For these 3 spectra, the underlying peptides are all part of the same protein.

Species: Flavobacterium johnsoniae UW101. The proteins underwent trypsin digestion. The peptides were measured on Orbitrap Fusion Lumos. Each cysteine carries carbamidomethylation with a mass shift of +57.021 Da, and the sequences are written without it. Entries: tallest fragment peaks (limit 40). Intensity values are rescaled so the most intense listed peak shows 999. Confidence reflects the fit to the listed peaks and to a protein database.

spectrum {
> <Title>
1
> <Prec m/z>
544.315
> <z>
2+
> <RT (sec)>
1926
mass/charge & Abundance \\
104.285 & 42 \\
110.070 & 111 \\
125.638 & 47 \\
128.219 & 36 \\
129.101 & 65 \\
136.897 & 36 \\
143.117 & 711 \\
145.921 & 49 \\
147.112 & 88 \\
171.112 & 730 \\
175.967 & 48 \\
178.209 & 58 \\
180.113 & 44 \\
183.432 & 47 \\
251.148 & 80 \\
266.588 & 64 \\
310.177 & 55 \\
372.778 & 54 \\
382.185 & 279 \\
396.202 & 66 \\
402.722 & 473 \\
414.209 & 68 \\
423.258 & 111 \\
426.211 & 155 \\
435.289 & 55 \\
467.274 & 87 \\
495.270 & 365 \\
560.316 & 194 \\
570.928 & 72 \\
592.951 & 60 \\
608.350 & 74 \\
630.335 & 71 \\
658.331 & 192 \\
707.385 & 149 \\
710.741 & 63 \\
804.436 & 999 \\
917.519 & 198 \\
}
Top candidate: AVLPFHLYK
Chance of being right: 0.99
Fragment matches:
m/z 804.44: y(6)
m/z 171.11: b(2)
m/z 143.12: a(2)
m/z 402.72: y(6)²⁺
m/z 495.27: LPFH internal
m/z 382.19: PFH internal
m/z 917.52: y(7)
m/z 560.32: y(4)
m/z 658.33: PFHLY internal
m/z 707.39: y(5)
m/z 423.26: y(3)
m/z 110.07: immonium H
m/z 147.11: y(1)
m/z 251.15: HL internal
m/z 414.21: HLY internal
m/z 129.10: y(1)-H2O
m/z 310.18: y(2)

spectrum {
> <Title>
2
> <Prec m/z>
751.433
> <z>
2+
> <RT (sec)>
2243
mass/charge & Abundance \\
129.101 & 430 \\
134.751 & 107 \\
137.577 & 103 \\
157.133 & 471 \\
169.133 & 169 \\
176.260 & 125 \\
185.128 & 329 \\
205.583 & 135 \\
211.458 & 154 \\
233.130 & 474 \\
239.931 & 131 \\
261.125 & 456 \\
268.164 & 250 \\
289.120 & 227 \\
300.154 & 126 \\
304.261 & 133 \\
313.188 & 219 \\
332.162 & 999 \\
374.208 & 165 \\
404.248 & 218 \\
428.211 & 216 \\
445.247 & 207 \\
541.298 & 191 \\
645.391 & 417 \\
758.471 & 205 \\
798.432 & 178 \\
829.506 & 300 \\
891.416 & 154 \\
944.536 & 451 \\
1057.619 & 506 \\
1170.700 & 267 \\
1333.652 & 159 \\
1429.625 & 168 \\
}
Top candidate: AIM[Oxidation]IIDALGALKEK
Chance of being right: 0.99
Fragment matches:
m/z 332.16: b(3)
m/z 1057.62: y(10)
m/z 233.13: IM[Oxidation]-CO internal
m/z 157.13: a(2)
m/z 261.13: IM[Oxidation] internal
m/z 944.54: y(9)
m/z 129.10: y(1)-H2O
m/z 645.39: y(6)
m/z 185.13: b(2)
m/z 829.51: y(8)
m/z 1170.70: y(11)
m/z 268.16: b(3)-CH4SO
m/z 404.25: y(3)
m/z 445.25: b(4)
m/z 758.47: y(7)
m/z 374.21: IM[Oxidation]I internal
m/z 300.15: IDA internal

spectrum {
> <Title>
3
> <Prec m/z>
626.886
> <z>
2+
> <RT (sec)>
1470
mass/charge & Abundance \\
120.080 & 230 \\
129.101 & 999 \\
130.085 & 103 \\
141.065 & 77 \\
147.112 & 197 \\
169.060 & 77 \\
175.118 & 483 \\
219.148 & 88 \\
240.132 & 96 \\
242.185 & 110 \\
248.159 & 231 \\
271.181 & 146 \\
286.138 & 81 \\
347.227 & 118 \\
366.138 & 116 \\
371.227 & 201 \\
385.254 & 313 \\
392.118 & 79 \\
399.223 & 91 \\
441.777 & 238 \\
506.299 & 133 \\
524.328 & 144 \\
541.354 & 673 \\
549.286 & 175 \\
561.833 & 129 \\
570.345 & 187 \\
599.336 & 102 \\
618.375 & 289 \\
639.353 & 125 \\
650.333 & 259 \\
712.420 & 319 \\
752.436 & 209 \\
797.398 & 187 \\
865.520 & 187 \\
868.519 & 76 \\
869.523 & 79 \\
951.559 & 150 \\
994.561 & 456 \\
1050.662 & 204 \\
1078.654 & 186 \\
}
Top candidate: IKELLDRPIR
Chance of being right: 0.99
Fragment matches:
m/z 541.35: y(4)
m/z 175.12: y(1)
m/z 994.56: y(8)-NH3
m/z 712.42: b(6)
m/z 385.25: y(3)
m/z 618.38: prec-NH3²⁺
m/z 441.78: y(7)²⁺
m/z 752.44: y(6)-NH3
m/z 1050.66: a(9)
m/z 371.23: b(3)
m/z 570.35: y(9)²⁺
m/z 865.52: y(7)-NH3
m/z 1078.65: b(9)
m/z 524.33: y(4)-NH3
m/z 506.30: y(8)²⁺
m/z 561.83: y(9)-NH3²⁺
m/z 639.35: y(5)-NH3
m/z 242.19: b(2)
m/z 869.52: b(7) M+1
m/z 868.52: b(7)

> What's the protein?
ATPase/kinase involved in NAD metabolism-like protein (Fjoh_1586, A5FJJ4).

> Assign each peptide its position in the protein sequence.
AIMIIDALGALKEK (176-189), AVLPFHLYK (359-367), IKELLDRPIR (558-567).

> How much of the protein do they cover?
Coverage by residue: 33 of 704 (5%).